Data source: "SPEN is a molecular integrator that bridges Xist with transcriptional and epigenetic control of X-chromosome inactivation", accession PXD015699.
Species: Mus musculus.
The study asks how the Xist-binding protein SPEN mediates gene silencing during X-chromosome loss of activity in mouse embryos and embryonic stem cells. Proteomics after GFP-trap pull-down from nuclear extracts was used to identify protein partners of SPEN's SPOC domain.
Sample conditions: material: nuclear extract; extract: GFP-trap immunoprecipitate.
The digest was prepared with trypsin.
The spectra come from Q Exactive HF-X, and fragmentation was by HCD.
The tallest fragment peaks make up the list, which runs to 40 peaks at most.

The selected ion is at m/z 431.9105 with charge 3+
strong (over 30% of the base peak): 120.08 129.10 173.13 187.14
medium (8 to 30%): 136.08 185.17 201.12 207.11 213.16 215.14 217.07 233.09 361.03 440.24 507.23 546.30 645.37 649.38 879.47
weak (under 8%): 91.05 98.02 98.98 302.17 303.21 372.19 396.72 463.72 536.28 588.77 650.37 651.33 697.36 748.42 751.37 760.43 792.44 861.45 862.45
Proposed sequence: SLTLSFVNERK
Assignment confidence: 99%
Runners-up: nothing close
Molecular formula: C57H96N16O18 | Monoisotopic mass: 1292.7089 Da | Error: +0.6 ppm | Intensity explained: 69% | Protein: Leucine zipper protein 1 (Luzp1, Q8R4U7) | Protein positions: 188-198 | Order taken from the database: S1-L2, N8-E9, R10-K11
Ion assignments: 303.21: y2; 546.30: y4; 645.37: y5; 792.44: y6; 396.72: y6++; 879.47: y7; 440.24: y7++; 201.12: b2; 302.17: b3; 129.10: y1-H2O; 862.45: y7-NH3; 173.13: a2; 187.14: int LT-CO; 215.14: int LT; 120.08: Imm-F